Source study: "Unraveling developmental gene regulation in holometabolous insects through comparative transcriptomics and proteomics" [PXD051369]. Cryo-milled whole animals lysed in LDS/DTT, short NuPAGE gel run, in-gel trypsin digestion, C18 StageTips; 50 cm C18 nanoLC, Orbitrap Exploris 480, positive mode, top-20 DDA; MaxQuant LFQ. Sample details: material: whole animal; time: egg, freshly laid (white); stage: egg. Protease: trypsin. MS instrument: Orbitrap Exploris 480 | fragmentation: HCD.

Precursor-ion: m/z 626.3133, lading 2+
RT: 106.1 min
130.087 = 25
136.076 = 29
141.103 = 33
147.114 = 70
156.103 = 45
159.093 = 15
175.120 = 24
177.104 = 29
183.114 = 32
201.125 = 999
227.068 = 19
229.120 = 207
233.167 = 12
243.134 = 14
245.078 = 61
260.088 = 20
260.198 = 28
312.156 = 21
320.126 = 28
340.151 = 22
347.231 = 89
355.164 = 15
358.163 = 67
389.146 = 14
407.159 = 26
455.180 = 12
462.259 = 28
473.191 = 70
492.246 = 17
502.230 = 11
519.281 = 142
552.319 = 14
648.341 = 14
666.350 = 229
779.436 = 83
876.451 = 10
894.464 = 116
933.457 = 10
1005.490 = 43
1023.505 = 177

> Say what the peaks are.
147.11 [y1 +K]; 260.20 [y2 +L]; 347.23 [y3 +S]; 462.26 [y4 +D]; 519.28 [y5 +G]; 666.35 [y6 +F]; 779.44 [y7 +I]; 894.46 [y8 +D]; 1023.51 [y9 +E]; 229.12 [b2 +DI]; 358.16 [b3 +E]; 473.19 [b4 +D]; 130.09 [y1-NH3]; 648.34 [y6-H2O]; 876.45 [y8-H2O]; 1005.49 [y9-H2O]; 340.15 [b3-H2O]; 455.18 [b4-H2O]; 201.13 [a2]; 227.07 [int(ED-H2O)]; 243.13 [int(IE)]; 245.08 [int(ED)]; 260.09 [int(GDS)]; 320.13 [int(FGD)]; 407.16 [int(FGDS)]

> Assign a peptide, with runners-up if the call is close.
DIEDIFGDSLK (prob. 99%)

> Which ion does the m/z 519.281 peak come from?
The signal at m/z 519.281 corresponds to y5, namely the last 5 residues (GDSLK), charge 1+.